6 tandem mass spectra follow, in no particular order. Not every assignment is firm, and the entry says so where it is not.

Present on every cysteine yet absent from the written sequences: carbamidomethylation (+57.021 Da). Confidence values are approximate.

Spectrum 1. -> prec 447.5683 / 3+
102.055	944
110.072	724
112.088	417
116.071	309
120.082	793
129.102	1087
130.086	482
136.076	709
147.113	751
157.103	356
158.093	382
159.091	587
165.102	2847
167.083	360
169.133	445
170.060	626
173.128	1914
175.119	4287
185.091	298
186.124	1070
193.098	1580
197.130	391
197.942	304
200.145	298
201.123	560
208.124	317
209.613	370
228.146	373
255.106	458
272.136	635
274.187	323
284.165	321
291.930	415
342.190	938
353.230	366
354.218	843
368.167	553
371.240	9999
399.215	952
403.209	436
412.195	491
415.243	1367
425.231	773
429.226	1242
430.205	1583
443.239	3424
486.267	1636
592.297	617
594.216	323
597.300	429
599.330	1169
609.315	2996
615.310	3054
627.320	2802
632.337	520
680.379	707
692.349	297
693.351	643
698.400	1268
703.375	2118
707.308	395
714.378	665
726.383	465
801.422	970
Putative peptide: RANTPSVEDPVR, almost certain
Chemical formula: C55H93N19O20 | Protein: Phospholipid phosphatase-related protein type 4 (Plppr4, Q7TMB7) | Termini: one end was not made by the enzyme
Peak labels: y3+ (371.240), y1+ (175.119), b4+ (443.239), y5+ (615.310), b6-H2O+ (609.315), b6+ (627.320), y4+ (486.267), a4+ (415.243), a7+ (698.400), a6+ (599.330), y3++ (186.124), E immonium (102.055), b3+ (342.190), y3-NH3+ (354.218), b4-H2O+ (425.231), y6+ (714.378), b7+ (726.383), int PV-CO (169.133), y5-H2O+ (597.300), R-NH3 immonium (112.088), int PV (197.130), y1-NH3+ (158.093), b2+ (228.146), y3-H2O+ (353.230), int PS-H2O (167.083), y2+ (274.187), int PS (185.091)

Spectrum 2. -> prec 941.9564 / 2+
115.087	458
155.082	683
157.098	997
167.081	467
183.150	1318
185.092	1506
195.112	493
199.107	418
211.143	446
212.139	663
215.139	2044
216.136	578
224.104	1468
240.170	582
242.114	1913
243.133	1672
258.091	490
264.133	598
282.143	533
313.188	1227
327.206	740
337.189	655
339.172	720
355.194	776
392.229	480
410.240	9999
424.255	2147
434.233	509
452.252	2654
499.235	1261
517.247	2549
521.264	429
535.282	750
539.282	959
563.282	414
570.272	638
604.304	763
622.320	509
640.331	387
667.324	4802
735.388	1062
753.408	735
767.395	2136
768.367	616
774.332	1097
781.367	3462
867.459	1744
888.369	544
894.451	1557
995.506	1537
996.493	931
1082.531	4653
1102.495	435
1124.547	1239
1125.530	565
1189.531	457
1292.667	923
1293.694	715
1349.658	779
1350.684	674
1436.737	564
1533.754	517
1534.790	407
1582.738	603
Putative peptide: LEPSGPISTINPCPP(ox)CK, less likely; or LEPSGPISTINPCP(ox)PCK, less likely
Positional isomers that this scan does not fully resolve.
Peak labels, taking the likeliest candidate: y4+ (517.247), a2+ (215.139), b2+ (243.133), y4-H2O+ (499.235), y6+ (774.332), b13-NH3+ (1349.658), y7+ (888.369), y10+ (1189.531), y9+ (1102.495), b6-H2O+ (563.282)

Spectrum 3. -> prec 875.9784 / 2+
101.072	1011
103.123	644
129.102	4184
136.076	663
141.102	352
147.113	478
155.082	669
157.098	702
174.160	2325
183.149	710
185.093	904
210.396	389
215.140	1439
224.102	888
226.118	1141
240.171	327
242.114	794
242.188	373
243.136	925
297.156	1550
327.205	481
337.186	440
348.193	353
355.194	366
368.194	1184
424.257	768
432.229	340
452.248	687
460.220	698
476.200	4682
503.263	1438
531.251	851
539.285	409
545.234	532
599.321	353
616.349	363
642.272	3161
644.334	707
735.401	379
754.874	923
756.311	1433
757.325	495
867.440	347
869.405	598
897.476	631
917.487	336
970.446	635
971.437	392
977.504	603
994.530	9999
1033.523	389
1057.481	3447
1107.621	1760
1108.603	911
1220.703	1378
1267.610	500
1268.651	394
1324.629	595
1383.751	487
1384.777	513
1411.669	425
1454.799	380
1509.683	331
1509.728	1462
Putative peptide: APQAYILPPPAEQLSR, about even
Peak labels: y9+ (994.530), y10+ (1107.621), b3+ (297.156), a5+ (503.263), y11+ (1220.703), b4+ (368.194), Q immonium (101.072), b5+ (531.251), b6+ (644.334), int PQAY (460.220), Y immonium (136.076), y8+ (897.476), y9-NH3+ (977.504), y12+ (1383.751), int PAEQL (539.285), y13+ (1454.799), a6+ (616.349), int AYI (348.193), a2+ (141.102)

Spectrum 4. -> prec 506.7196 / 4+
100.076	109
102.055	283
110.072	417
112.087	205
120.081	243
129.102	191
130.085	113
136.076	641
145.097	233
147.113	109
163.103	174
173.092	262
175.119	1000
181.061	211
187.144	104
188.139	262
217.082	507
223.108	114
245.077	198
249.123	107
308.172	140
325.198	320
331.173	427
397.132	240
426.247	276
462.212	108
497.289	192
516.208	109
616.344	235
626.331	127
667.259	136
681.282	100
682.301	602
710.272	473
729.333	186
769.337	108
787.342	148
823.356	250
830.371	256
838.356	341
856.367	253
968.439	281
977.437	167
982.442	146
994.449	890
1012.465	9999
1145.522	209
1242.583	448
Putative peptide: not identified

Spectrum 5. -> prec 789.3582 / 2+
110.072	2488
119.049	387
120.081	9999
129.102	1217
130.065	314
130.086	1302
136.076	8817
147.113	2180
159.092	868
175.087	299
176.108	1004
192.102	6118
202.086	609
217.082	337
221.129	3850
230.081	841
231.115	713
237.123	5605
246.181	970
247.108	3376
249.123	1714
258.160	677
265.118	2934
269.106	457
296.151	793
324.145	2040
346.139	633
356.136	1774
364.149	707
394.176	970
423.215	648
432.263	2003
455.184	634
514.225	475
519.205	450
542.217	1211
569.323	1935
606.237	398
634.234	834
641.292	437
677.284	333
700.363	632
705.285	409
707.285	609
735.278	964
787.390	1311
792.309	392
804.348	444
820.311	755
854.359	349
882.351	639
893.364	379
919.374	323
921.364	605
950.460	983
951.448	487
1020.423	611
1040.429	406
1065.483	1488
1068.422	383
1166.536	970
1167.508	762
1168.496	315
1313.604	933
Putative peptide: YTFTDYAM(ox)HWVK, almost certain
Chemical formula: C75H100N16O20S | Termini: one end was not made by the enzyme
Peak labels: F immonium (120.081), Y immonium (136.076), a2+ (237.123), int TF-CO (221.129), b2-H2O+ (247.108), b2+ (265.118), H immonium (110.072), y1+ (147.113), int HW (324.145), y3+ (432.263), y4+ (569.323), int TF (249.123), y8+ (1065.483), y6+ (787.390), y1-NH3+ (130.086), y1-H2O+ (129.102), int AM(ox)HW (542.217), y7+ (950.460), y2+ (246.181), b3-H2O+ (394.176), y9+ (1166.536), y10+ (1313.604), W immonium (159.092), int HW-CO (296.151), int TF-H2O (231.115), int FTD (364.149), int HWV (423.215), int FTD-H2O (346.139), int YAM(ox)H (519.205), int TD (217.082)

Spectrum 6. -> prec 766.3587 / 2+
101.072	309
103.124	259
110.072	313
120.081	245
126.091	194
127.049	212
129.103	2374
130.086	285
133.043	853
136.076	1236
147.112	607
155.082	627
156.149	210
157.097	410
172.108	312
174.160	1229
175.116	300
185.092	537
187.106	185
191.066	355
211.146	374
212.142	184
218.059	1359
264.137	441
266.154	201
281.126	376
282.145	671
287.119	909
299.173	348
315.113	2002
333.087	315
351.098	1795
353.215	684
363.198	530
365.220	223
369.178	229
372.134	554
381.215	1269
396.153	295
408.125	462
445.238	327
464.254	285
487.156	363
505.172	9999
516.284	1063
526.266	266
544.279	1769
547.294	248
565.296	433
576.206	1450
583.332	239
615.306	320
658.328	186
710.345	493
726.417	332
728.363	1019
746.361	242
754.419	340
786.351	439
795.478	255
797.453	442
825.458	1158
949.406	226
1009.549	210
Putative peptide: TTPPSVYPLAPGCGD, almost certain
Chemical formula: C67H102N16O23S | Termini: one end was not made by the enzyme
Peak labels: y5+ (505.172), int PGC (315.113), y3+ (351.098), int PPSVY (544.279), y6+ (576.206), int GC (218.059), int PPSV (381.215), Y immonium (136.076), b7-H2O+ (728.363), C(cam) immonium (133.043), b3-H2O+ (282.145), int PG (155.082), int PGCG (372.134), b2-H2O+ (185.092), y4+ (408.125), y8+ (786.351), b6-H2O+ (565.296), int PL (211.146), y5-H2O+ (487.156), y2+ (191.066), y3-H2O+ (333.087), b7+ (746.361), y9+ (949.406), b10-H2O+ (1009.549), int SV (187.106)

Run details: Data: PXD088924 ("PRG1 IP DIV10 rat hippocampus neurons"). The sample analysed here came from Rattus norvegicus. Neurons lysed in NP-40 buffer; overnight immunoprecipitation with anti-PRG1 or IgG isotype control, protein A/G beads, Laemmli elution, SDS-PAGE; LC-MS/MS on Q Exactive HF-X. Digest: trypsin. Measurements were performed with Q Exactive HF-X as the instrument. The software merged each recognised isotope cluster into one peak at charge 1.